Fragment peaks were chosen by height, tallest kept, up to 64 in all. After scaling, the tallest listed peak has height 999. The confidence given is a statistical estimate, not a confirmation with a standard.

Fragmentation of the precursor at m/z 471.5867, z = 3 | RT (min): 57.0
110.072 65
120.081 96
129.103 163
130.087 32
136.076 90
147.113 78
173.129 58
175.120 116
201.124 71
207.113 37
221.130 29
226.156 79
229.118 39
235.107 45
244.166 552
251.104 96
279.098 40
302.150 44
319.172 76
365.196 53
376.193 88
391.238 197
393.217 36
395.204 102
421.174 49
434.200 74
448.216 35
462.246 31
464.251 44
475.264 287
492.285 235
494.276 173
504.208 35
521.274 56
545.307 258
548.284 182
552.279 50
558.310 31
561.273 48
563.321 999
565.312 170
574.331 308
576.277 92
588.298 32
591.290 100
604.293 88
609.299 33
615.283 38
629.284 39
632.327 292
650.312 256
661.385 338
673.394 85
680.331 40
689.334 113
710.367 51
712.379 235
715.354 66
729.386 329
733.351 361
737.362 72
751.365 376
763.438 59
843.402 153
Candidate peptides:
* TKYAGETVATFPK, confident
Calculated monoisotopic mass: 1411.7347 Da; Error: +2.5 ppm; Bond coverage: 11 of 12; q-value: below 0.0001
Assigned peaks:
120.081,Imm-F
129.103,y1-H2O
130.087,y1-NH3
136.076,Imm-Y
147.113,y1
173.129,TV-CO internal
201.124,TV internal
207.113,YA-CO internal
226.156,y2-H2O
235.107,YA internal
244.166,y2
391.238,y3
393.217,b3
395.204,y11 3+
421.174,YAGE internal
464.251,b4
492.285,y4
521.274,b5
545.307,y5-H2O
563.321,y5
650.312,b6
733.351,b7-H2O
751.365,b7
763.438,y7

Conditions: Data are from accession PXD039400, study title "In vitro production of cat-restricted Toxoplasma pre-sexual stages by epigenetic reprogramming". The study's record names Homo sapiens and Toxoplasma gondii RH. Digestion of the proteins employed trypsin. Instrument for these spectra: Q Exactive HF.